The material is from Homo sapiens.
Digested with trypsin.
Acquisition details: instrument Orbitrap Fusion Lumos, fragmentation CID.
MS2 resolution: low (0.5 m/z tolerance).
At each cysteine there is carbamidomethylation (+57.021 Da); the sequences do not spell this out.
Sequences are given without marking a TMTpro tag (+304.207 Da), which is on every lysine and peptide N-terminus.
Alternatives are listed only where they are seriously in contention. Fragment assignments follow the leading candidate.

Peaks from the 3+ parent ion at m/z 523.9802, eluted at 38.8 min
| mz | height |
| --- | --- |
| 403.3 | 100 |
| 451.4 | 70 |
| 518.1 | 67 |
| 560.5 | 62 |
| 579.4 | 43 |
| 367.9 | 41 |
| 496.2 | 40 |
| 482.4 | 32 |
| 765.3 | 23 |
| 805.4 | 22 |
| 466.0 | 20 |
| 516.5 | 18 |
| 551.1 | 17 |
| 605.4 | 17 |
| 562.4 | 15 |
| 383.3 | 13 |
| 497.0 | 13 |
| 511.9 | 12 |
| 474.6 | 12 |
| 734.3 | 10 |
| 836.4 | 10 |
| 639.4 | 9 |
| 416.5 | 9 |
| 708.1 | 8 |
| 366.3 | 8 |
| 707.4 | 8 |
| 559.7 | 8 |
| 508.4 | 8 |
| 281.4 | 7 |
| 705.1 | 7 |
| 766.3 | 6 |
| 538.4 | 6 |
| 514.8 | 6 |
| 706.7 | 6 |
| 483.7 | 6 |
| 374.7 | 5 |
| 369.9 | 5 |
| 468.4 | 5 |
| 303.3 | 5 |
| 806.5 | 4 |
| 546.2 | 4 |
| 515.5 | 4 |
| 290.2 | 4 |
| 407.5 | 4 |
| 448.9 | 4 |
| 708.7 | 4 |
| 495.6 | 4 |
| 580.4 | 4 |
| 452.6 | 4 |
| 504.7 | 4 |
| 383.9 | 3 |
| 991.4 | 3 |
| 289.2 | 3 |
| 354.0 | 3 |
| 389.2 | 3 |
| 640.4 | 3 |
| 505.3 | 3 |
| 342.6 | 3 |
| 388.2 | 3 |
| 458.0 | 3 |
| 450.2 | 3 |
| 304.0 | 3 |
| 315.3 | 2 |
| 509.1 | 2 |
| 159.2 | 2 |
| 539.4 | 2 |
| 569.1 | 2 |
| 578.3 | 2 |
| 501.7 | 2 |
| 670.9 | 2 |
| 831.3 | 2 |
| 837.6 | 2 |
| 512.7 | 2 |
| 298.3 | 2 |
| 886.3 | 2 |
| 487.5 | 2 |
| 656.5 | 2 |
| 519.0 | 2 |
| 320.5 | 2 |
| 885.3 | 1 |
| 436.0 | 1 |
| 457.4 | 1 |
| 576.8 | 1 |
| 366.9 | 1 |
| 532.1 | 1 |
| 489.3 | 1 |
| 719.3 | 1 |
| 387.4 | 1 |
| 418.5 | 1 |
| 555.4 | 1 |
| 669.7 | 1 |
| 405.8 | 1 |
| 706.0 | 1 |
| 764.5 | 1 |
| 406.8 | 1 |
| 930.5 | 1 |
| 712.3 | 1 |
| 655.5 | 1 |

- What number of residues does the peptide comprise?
  8 residues long.

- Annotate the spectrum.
  451.4,y1
579.4,y2
707.4,y3
560.5,b7++
496.2,b6++ or y6++
562.4,y2-NH3 or b2-H2O
518.1,precursor-H2O+++

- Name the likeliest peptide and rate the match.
  M[Oxidation]QLLGQQK (confidence 99%)

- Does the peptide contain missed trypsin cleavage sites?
  No, none.

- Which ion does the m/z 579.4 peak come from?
  The peak at m/z 579.4 is assigned to y2, which represents the last 2 residues (QK), charge 1+.

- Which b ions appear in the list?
  b7.

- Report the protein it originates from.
  5-phosphohydroxy-L-lysine phospho-lyase (PHYKPL, Q8IUZ5), residues 344 to 351.